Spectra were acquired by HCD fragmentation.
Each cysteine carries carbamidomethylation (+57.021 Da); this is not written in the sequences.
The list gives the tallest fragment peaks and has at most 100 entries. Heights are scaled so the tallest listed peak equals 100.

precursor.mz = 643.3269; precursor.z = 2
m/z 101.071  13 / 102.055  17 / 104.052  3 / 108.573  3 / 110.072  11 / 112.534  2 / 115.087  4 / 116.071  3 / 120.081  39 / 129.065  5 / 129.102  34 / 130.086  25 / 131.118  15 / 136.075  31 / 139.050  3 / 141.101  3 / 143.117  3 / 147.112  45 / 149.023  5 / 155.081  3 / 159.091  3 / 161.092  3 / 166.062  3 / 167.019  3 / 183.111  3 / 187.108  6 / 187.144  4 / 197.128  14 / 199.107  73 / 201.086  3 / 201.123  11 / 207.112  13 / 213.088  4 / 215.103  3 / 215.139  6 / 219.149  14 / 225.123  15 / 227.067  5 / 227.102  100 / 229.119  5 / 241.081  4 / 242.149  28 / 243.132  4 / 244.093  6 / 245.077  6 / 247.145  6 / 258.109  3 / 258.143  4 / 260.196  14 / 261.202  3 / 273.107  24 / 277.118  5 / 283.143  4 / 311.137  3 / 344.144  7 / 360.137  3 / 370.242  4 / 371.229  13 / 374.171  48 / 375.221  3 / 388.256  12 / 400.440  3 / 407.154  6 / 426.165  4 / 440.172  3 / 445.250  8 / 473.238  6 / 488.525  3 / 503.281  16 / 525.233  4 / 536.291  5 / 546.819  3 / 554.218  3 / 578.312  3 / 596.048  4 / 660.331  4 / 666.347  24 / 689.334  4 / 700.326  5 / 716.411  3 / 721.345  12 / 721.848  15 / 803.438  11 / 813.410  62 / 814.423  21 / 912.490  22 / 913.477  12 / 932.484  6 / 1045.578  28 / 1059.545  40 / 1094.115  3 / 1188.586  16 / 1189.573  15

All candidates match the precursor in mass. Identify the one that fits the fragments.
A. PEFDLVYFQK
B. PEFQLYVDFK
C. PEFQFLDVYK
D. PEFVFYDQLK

Which one? D, PEFVFYDQLK. Matched b and y fragment ions: 6 for A, 6 for B, 6 for C and 12 for D.

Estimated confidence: 99%
Ions assigned:
227.102,b(2)
199.107,a(2)
813.410,y(6)
374.171,b(3)
147.112,y(1)
1059.545,y(8)
120.081,imm(F)
129.102,y(1)-18
136.075,imm(Y)
242.149,int. QL
130.086,y(1)-17
666.347,y(5)
912.490,y(7)
102.055,imm(E)
1188.586,y(9)
503.281,y(4)
260.196,y(2)
219.149,int. FV-28
371.229,y(3)-17
101.071,imm(Q)
388.256,y(3)
247.145,int. FV
473.238,b(4)
244.093,int. DQ
407.154,int. YDQ
277.118,int. EF
426.165,int. FYD
283.143,int. FY-28
525.233,int. VFYD
370.242,y(3)-18
311.137,int. FY